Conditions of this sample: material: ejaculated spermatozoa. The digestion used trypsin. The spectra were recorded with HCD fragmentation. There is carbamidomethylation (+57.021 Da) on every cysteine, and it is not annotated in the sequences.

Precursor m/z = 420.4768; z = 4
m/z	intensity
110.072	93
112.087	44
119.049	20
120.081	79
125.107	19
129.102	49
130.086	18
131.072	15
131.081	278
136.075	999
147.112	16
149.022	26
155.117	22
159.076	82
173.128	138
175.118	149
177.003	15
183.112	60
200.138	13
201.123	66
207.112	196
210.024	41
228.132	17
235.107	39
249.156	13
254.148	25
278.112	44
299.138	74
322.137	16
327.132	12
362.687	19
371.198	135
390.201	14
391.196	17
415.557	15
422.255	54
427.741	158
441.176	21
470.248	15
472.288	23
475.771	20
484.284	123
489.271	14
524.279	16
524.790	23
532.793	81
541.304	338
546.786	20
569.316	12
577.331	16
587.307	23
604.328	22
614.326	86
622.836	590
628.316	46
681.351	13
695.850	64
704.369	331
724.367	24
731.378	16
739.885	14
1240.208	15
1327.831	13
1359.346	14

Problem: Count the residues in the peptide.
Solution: 13 residues.

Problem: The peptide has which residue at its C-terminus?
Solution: Arginine, R.

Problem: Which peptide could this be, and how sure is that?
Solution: LSAYYNLLHCLRR - confident, 99%

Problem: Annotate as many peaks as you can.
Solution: 136.08: immonium Y, 622.84: y9++, 541.30: y8++, 704.37: y10++, 131.08: internal SA-CO, 207.11: internal AY-CO, 427.74: y6++, 175.12: y1, 173.13: a2, 371.20: y5++, 484.28: y7++, 110.07: immonium H, 614.33: y9-NH3++, 159.08: internal SA, 532.79: y8-NH3++, 299.14: internal YY-CO, 201.12: b2, 695.85: y10-NH3++, 183.11: b2-H2O, 112.09: immonium R-NH3, 278.11: internal YN, 235.11: internal AY, 254.15: b3-H2O, 724.37: y5-NH3, 587.31: y4-NH3, 604.33: y4, 441.18: internal YYN, 475.77: y7-NH3++, 362.69: y5-NH3++, 228.13: internal NL, 391.20: internal YNL, 322.14: internal SAY, 731.38: y11-NH3++, 415.56: y9+++, 739.89: y11++, 200.14: internal NL-CO, 327.13: internal YY